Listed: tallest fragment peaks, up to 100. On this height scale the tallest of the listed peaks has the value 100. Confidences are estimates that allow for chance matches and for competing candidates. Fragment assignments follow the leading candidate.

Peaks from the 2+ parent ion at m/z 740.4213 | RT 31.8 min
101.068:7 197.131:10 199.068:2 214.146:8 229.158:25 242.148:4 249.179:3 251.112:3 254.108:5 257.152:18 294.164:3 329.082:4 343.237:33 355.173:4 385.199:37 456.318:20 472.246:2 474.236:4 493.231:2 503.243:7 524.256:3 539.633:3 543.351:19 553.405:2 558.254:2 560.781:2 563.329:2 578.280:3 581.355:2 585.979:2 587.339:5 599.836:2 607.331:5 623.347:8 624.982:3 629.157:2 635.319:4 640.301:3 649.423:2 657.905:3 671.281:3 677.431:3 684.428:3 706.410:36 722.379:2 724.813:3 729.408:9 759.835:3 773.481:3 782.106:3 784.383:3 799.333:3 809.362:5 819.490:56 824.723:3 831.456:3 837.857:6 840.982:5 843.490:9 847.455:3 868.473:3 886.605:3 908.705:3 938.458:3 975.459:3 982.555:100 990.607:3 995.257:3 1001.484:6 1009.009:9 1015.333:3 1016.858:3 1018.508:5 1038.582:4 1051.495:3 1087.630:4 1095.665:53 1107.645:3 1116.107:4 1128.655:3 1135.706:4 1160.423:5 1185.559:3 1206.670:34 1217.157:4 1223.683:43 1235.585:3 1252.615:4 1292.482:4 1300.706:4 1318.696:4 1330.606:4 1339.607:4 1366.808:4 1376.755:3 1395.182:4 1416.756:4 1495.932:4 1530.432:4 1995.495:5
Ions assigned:
343.237	y3
456.318	y4
543.351	y5
706.410	y6
819.490	y7
982.555	y8
1095.665	y9
1223.683	y10
1366.808	y11
257.152	b2
385.199	b3
1206.670	y10-17
229.158	a2
197.131	internal PV
242.148	internal QI
101.068	imm(Q)
Sequence: LE[Methyl]QIYLYSLPVK
Confidence: 0.90
Modified residues: methylation on E2
Calculated monoisotopic mass: 1478.8385 Da
Precursor error: -7.0 ppm
Share of listed intensity explained: 61%
Bond coverage: 9 of 11
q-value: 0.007
Precursor neutral mass: 1478.828 Da

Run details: Experimental condition: organism: Acanthamoeba castellanii; material: trophozoite cells; method: SDS-PAGE gel bands, nanoESI LC-MS/MS. Digestion enzyme: trypsin.